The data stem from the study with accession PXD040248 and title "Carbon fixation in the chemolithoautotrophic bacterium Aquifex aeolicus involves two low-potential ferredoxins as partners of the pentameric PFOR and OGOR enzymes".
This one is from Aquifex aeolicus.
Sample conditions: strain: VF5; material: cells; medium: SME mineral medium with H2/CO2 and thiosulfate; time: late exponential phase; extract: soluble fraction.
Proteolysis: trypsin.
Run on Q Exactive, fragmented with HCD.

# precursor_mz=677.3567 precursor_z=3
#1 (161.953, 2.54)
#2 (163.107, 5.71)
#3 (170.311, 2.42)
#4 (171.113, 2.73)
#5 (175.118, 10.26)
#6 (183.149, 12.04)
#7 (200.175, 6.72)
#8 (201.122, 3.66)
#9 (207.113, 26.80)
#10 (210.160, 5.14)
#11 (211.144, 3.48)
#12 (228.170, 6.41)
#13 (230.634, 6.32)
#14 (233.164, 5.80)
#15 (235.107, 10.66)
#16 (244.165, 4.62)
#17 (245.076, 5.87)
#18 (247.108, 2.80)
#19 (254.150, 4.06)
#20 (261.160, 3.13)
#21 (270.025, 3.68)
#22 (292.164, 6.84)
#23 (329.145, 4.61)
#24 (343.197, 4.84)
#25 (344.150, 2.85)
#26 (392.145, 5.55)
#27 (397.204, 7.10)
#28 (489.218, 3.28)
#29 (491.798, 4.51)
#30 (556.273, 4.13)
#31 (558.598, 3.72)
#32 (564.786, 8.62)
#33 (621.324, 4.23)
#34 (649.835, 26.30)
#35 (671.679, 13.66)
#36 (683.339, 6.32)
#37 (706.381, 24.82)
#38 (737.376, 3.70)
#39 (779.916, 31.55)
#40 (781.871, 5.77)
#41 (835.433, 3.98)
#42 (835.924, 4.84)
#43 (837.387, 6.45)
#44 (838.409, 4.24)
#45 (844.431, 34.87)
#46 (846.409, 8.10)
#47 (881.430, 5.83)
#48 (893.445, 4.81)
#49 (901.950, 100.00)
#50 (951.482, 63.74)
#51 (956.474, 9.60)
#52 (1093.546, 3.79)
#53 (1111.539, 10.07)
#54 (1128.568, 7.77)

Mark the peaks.
m/z 175.12: y1 +R
m/z 230.63: y3++ +RE
m/z 1128.57: y9
m/z 564.79: y9++
m/z 621.32: y10++ +L
m/z 649.84: y11++ +G
m/z 706.38: y12++ +L
m/z 779.92: y13++ +F
m/z 844.43: y14++ +E
m/z 901.95: y15++ +D
m/z 951.48: y16++ +V
m/z 228.17: b2 +KV
m/z 343.20: b3 +D
m/z 1111.54: y9-NH3
m/z 556.27: y9-NH3++
m/z 835.43: y14-H2O++
m/z 835.92: y14-NH3++
m/z 893.45: y15-NH3++
m/z 210.16: b2-H2O
m/z 211.14: b2-NH3
m/z 200.18: a2
m/z 671.68: precursor-NH3+++
m/z 171.11: int(LG)
m/z 233.16: int(FL-CO)
m/z 245.08: int(DE)
m/z 261.16: int(FL)
m/z 392.15: int(DEF)

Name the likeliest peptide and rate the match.
KVDEFLGLPLEEAERER (confidence 99%)

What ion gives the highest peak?
m/z 901.950 is due to y15++, that is, the last 15 residues (DEFLGLPLEEAERER), charge 2+.

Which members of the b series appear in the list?
b2 and b3.

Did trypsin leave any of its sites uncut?
2 in total, after K1 and R15.